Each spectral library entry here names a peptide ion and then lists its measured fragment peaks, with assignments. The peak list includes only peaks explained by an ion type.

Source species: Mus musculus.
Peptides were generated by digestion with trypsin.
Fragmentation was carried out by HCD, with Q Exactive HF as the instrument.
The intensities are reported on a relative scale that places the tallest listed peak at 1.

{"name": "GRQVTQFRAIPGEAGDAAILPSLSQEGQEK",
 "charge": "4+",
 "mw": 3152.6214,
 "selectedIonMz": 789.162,
 "ms2": [[129.102, 0.24, "y(1)-H2O"], [130.087, 0.04, "y(1)-NH3"], [147.113, 0.09, "y(1)"], [157.097, 0.08, "int(PS-CO)"], [185.092, 0.03, "int(PS)"], [244.092, 0.06, "int(AGD)"], [461.236, 0.06, "y(4)"], [504.610, 0.05, "b(14)^3"], [527.208, 0.08, "int(PGEAGD)"], [551.773, 0.36, "y(10)^2"], [561.959, 0.04, "b(16)^3"], [579.331, 0.26, "b(10)^2"], [585.638, 0.05, "b(17)^3"], [590.276, 0.05, "y(5)"], [608.318, 0.07, "y(11)^2"], [653.334, 0.04, "b(6)-NH3"], [718.342, 0.05, "y(6)"], [720.891, 0.23, "b(13)^2"], [756.410, 0.05, "b(14)^2"], [784.917, 0.04, "b(15)^2"], [805.369, 0.17, "y(7)"], [842.433, 0.51, "b(16)^2"], [877.951, 0.27, "b(17)^2"], [913.470, 0.99, "b(18)^2"], [918.447, 0.08, "y(8)"], [970.014, 0.63, "b(19)^2"], [1005.489, 0.12, "y(9)"], [1026.554, 0.27, "b(20)^2"], [1027.054, 0.38, "b(20)^2 isotope"], [1084.527, 0.04, "y(10)-H2O"], [1085.515, 0.05, "y(10)-NH3"], [1102.539, 1.00, "y(10)"], [1215.623, 0.12, "y(11)"]]}
Certainty: confident, 99%

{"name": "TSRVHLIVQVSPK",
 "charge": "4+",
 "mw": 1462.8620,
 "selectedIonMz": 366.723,
 "ms2": [[101.071, 0.18, "immonium Q"], [101.108, 0.02, "immonium K"], [110.072, 0.03, "immonium H"], [129.103, 0.34, "y(1)-H2O"], [130.086, 0.35, "y(1)-NH3"], [147.113, 0.47, "y(1)"], [157.097, 0.13, "y(3)-H2O^2"], [166.102, 0.03, "y(3)^2"], [185.093, 0.09, "int(SP)"], [226.155, 0.11, "y(2)-H2O"], [244.166, 0.60, "y(2)"], [291.161, 0.30, "b(5)^2"], [331.198, 0.46, "y(3)"], [347.703, 1.00, "b(6)^2"], [404.245, 0.70, "b(7)^2"], [412.253, 0.02, "y(4)-H2O"], [430.269, 0.11, "y(4)"], [453.780, 0.28, "b(8)^2"], [517.809, 0.10, "b(9)^2"], [541.300, 0.21, "y(5)-NH3"], [581.316, 0.35, "b(5)"], [666.406, 0.05, "a(6)"], [694.400, 0.40, "b(6)"], [807.484, 0.17, "b(7)"], [906.551, 0.06, "b(8)"]]}
Certainty: confident, 99%

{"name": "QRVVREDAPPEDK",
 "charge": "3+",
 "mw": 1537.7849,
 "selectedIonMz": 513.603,
 "ms2": [[101.071, 0.11, "a(1)"], [102.055, 0.07, "immonium E"], [129.102, 0.49, "y(1)-H2O"], [130.086, 0.40, "y(1)-NH3"], [147.113, 0.59, "y(1)"], [244.129, 0.08, "y(2)-H2O"], [245.112, 0.06, "y(2)-NH3"], [262.140, 0.63, "y(2)"], [324.156, 0.04, "int(PPE)"], [433.729, 0.08, "b(7)-NH3^2"], [439.182, 0.08, "int(PPED)"], [442.242, 0.77, "b(7)^2"], [477.759, 0.62, "b(8)^2"], [488.238, 0.10, "y(4)"], [507.599, 0.26, "p-H2O^3"], [526.286, 0.12, "b(9)^2"], [574.812, 0.07, "b(10)^2"], [585.292, 0.11, "y(5)"], [630.327, 0.08, "b(11)-H2O^2"], [630.822, 0.09, "b(11)-NH3^2"], [639.334, 1.00, "b(11)^2"], [656.324, 0.12, "y(6)"], [687.841, 0.09, "b(12)-H2O^2"], [688.338, 0.16, "b(12)-NH3^2"], [696.847, 0.93, "b(12)^2"], [883.477, 0.04, "b(7)"], [937.488, 0.08, "b(8)-NH3"]]}
Certainty: confident, 99%

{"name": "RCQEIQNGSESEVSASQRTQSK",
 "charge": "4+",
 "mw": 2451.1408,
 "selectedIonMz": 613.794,
 "ms2": [[101.071, 0.26, "immonium Q"], [102.055, 0.12, "immonium E"], [129.102, 0.05, "y(1)-H2O"], [147.113, 0.13, "y(1)"], [172.071, 0.03, "int(NG)"], [199.072, 0.04, "int(SE-H2O)"], [217.082, 0.10, "int(SE)"], [234.144, 0.10, "y(2)"], [259.113, 0.03, "b(4)^2"], [315.654, 0.08, "b(5)^2"], [388.177, 0.10, "b(3)"], [463.253, 0.04, "y(4)"], [465.216, 0.11, "b(8)^2"], [489.224, 0.09, "a(4)"], [496.760, 0.18, "y(9)^2"], [517.220, 1.00, "b(4)"], [537.299, 0.05, "y(10)-H2O^2"], [546.295, 0.13, "y(10)^2"], [602.306, 0.15, "y(11)-NH3^2"], [610.813, 0.12, "y(11)^2"], [630.303, 0.55, "b(5)"], [645.327, 0.05, "y(12)-H2O^2"], [654.333, 0.42, "y(12)^2"], [709.851, 0.10, "y(13)-H2O^2"], [718.855, 0.25, "y(13)^2"], [758.364, 0.26, "b(6)"], [762.364, 0.17, "y(14)^2"], [781.876, 0.05, "y(15)-H2O^2"], [790.881, 0.24, "y(15)^2"], [834.441, 0.10, "y(7)"], [839.390, 0.20, "y(16)-NH3^2"], [847.898, 0.42, "y(16)^2"], [903.423, 0.14, "y(17)-NH3^2"], [905.478, 0.09, "y(8)"], [992.515, 0.29, "y(9)"], [999.427, 0.03, "b(9)-NH3"], [1091.576, 0.10, "y(10)"], [1307.676, 0.03, "y(12)"]]}
Certainty: confident, 99%

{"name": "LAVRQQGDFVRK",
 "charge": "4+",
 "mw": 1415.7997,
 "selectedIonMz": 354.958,
 "ms2": [[101.071, 0.31, "immonium Q"], [120.081, 1.00, "immonium F"], [129.102, 0.81, "y(1)-H2O"], [130.087, 0.50, "y(1)-NH3"], [147.113, 0.71, "y(1)"], [157.134, 0.62, "a(2)"], [275.179, 0.57, "y(4)^2"], [303.213, 0.13, "y(2)"], [361.201, 0.09, "y(6)^2"], [402.281, 0.37, "y(3)"], [411.565, 0.14, "y(10)^3"], [435.249, 0.33, "y(11)^3"], [455.269, 0.10, "int(AVRQ)"], [549.351, 0.62, "y(4)"], [558.801, 0.39, "y(9)-NH3^2"], [567.311, 0.55, "y(9)^2"], [608.332, 0.10, "y(10)-NH3^2"], [616.848, 0.25, "y(10)^2"], [664.375, 0.25, "y(5)"], [721.399, 0.38, "y(6)"]]}
Certainty: confident, 99%

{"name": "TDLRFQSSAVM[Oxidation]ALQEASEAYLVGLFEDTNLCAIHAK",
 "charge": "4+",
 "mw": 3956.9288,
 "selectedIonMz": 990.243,
 "ms2": [[101.071, 0.18, "immonium Q"], [120.081, 0.31, "immonium F"], [136.076, 0.28, "immonium Y"], [191.085, 0.18, "int(M[Oxidation]A-CO)"], [218.150, 0.15, "y(2)"], [219.080, 0.31, "int(M[Oxidation]A)"], [242.150, 0.19, "int(LQ)"], [247.111, 0.16, "int(VM[Oxidation])"], [258.109, 0.29, "int(QE)"], [288.119, 0.23, "int(EAS)"], [318.147, 0.24, "int(AVM[Oxidation])"], [329.145, 0.21, "int(QEA)"], [332.164, 0.18, "int(M[Oxidation]AL)"], [355.208, 0.65, "y(3)"], [459.226, 0.13, "b(8)-H2O^2"], [468.293, 0.17, "y(4)"], [486.273, 0.14, "b(4)"], [494.746, 0.28, "b(9)-H2O^2"], [503.752, 0.35, "b(9)^2"], [539.329, 0.14, "y(5)"], [553.286, 0.53, "b(10)^2"], [617.800, 0.29, "b(11)-H2O^2"], [626.804, 0.97, "b(11)^2"], [642.340, 0.30, "y(6)"], [653.317, 0.24, "b(12)-H2O^2"], [662.322, 0.78, "b(12)^2"], [718.865, 0.14, "b(13)^2"], [719.365, 0.15, "b(13)^2 isotope"], [755.428, 0.13, "y(7)"], [761.402, 0.34, "b(6)"], [766.382, 0.15, "y(14)^2"], [815.920, 0.20, "y(15)^2"], [847.413, 0.23, "b(15)^2"], [848.424, 0.26, "b(7)"], [869.465, 0.17, "y(8)"], [872.457, 0.13, "y(16)^2"], [935.456, 0.20, "b(8)"], [970.513, 0.33, "y(9)"], [1006.497, 0.79, "b(9)"], [1077.563, 0.16, "a(10)"], [1085.542, 0.34, "y(10)"], [1097.550, 0.15, "y(20)^2"], [1105.565, 0.82, "b(10)"], [1133.077, 0.15, "y(21)^2"], [1197.588, 0.16, "y(22)^2"], [1214.587, 0.45, "y(11)"], [1252.607, 0.29, "b(11)"], [1261.622, 0.18, "y(23)^2"], [1323.638, 0.35, "b(12)"], [1361.654, 0.68, "y(12)"], [1436.722, 0.26, "b(13)"], [1474.741, 0.18, "y(13)"], [1531.763, 1.00, "y(14)"], [1630.830, 0.31, "y(15)"], [1743.919, 0.15, "y(16)"]]}
Certainty: confident, 99%